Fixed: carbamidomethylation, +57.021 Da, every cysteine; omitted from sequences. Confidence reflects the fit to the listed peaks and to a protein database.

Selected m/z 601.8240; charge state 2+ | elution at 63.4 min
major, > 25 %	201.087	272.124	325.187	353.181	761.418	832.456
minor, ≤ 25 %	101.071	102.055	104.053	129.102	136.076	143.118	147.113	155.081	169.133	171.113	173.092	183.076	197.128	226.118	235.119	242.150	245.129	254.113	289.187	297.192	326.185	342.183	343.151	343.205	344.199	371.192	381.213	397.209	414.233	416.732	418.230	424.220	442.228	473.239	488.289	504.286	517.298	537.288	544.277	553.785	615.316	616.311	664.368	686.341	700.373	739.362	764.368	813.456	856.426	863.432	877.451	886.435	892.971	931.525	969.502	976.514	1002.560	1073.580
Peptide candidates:
1. EAAVAPFVEAAK: 0.99
Chemical formula: C55H87N13O17 | Precursor error: -0.7 ppm | Intensity explained: 68% | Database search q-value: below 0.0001 | Observed mass: 1201.633 Da
Peak assignments: 147.113 = y1; 289.187 = y3; 418.230 = y4; 517.298 = y5; 664.368 = y6; 761.418 = y7; 381.213 = y7++; 832.456 = y8; 416.732 = y8++; 931.525 = y9; 1002.560 = y10; 201.087 = b2; 272.124 = b3; 371.192 = b4; 442.228 = b5; 129.102 = y1-H2O; 183.076 = b2-H2O; 254.113 = b3-H2O; 353.181 = b4-H2O; 424.220 = b5-H2O; 102.055 = a1; 173.092 = a2; 414.233 = a5; 143.118 = internal AV-CO; 171.113 = internal AV; 242.150 = internal AAV; 245.129 = internal PF; 344.199 = internal PFV; 473.239 = internal PFVE; 544.277 = internal PFVEA; 615.316 = internal PFVEAA
Another precursor seems to contribute: AGPVLM[+15.9949]EPIMK (2+), giving 226.118 = b3; 325.187 = b4; 488.289 = y4; 764.368 = y6; 877.451 = y7; 976.514 = y8; 1073.580 = y9

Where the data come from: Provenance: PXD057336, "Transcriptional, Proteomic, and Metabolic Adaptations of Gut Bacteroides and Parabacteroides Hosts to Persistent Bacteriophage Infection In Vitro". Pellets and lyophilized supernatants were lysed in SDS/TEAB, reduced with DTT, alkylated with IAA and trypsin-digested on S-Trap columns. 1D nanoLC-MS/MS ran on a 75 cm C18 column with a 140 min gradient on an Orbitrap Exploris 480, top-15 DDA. The protease here was trypsin. Fragmentation: HCD; instrument: Orbitrap Exploris 480.